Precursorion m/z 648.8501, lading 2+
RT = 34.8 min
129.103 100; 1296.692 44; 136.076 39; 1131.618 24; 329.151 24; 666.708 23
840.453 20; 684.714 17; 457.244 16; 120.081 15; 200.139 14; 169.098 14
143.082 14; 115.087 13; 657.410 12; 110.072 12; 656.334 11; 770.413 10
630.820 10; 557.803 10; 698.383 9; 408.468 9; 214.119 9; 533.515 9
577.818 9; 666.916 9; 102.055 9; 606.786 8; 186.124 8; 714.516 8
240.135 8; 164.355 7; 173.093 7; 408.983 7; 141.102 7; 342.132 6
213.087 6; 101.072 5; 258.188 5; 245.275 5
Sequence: AAAGKQELAKYF
Est. probability: 99%
Not ruled out: none in contention
Mods: none | Chemical formula: C60H93N15O17 | Calculated mass: 1295.6874 Da | Explained intensity: 47% | Observed mass: 1295.686 Da | Order not shown by the fragments: G4-Q6, L8-A9
Explained peaks: y2 (329.151); y3 (457.244); y6 (770.413); y10^2 (577.818); b2 (143.082); b3 (214.119); b7 (656.334); b9 (840.453); b11 (1131.618); b11-17^2 (557.803); a2 (115.087); a3 (186.124); p (1296.692); imm Q (101.072); imm E (102.055); imm F (120.081); imm Y (136.076)

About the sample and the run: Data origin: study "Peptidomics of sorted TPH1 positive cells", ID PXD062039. This one is from Homo sapiens. No protease digestion was performed before the peptides were measured. The instrument used was Q Exactive.